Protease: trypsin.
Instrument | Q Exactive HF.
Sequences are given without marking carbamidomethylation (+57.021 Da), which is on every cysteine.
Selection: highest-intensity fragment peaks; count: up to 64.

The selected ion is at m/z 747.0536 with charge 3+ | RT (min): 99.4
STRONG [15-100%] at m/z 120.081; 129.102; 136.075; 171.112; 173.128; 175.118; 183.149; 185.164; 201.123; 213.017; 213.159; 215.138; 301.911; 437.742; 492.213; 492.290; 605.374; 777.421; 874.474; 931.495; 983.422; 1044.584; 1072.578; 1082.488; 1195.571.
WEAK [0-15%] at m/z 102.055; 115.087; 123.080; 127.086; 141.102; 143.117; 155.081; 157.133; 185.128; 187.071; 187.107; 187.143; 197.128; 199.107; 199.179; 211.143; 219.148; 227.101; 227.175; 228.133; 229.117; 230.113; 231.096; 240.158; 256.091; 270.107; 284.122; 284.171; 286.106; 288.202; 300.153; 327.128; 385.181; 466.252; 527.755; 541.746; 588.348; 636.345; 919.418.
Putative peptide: IAVM(ox)HNADDVILGPGDLGFLR (0.99)
Mods: oxidation on M4 | Formula: C99H159N27O30S | Calculated mass: 2238.1467 Da | Mass error: -3.4 ppm | Explained intensity: 69% | Stretches of unproven order: I1-A2, V3-D9, G15-D16, G18-F19
Marked peaks: 120.081 imm. F | 127.086 int(GP-CO) | 143.117 int(AV-CO) | 155.081 int(GP) | 157.133 a2 | 171.112 int(AV) | 175.118 y1 | 185.128 b2 | 185.164 int(VI-CO) | 187.071 int(AD) | 199.179 int(IL-CO) | 201.123 int(DL-CO) | 213.159 int(VI) | 227.175 int(IL) | 229.117 int(DL) | 270.107 int(PGD) | 288.202 y2 | 327.128 int(GPGD) | 437.742 y8 2+ | 466.252 y9 2+ | 492.213 b9 2+ | 492.290 y4 | 541.746 b10 2+ | 588.348 y5-NH3 | 605.374 y5 | 777.421 y7 | 874.474 y8 | 919.418 b9-CH4SO | 931.495 y9 | 983.422 b9 | 1044.584 y10 | 1082.488 b10 | 1195.571 b11